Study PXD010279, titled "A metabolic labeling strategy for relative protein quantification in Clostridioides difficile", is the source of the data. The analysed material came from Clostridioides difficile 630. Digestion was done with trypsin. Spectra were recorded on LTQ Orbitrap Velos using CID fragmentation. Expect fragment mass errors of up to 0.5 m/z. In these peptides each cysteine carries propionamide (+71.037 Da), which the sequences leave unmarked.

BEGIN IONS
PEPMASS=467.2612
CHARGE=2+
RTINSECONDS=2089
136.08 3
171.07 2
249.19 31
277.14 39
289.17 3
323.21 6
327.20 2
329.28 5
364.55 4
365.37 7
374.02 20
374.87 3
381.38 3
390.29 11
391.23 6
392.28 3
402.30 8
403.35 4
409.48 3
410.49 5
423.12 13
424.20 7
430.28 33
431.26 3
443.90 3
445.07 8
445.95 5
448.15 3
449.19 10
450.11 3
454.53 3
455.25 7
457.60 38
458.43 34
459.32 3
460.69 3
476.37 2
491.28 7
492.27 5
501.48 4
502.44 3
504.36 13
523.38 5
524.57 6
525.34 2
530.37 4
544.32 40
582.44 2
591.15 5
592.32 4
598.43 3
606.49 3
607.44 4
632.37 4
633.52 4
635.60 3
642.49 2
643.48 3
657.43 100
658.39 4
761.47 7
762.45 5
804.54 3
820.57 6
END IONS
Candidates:
* IYINPTGR (prob. 98%)
Modifications: none | Chemical formula: C42H68N12O12 | Monoisotopic mass: 932.5080 Da | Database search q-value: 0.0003 | Source protein: S-adenosylmethionine synthase (metK, Q18CL7) | Location: 234-241 | Protein's organism: Clostridioides difficile | Measured neutral mass: 932.508 Da
Peaks accounted for: 136.08 [imm Y], 249.19 [a2], 277.14 [b2], 390.29 [b3], 430.28 [y4], 431.26 [y4 isotope], 476.37 [a4], 504.36 [b4], 544.32 [y5], 657.43 [y6], 658.39 [y6 isotope], 820.57 [y7]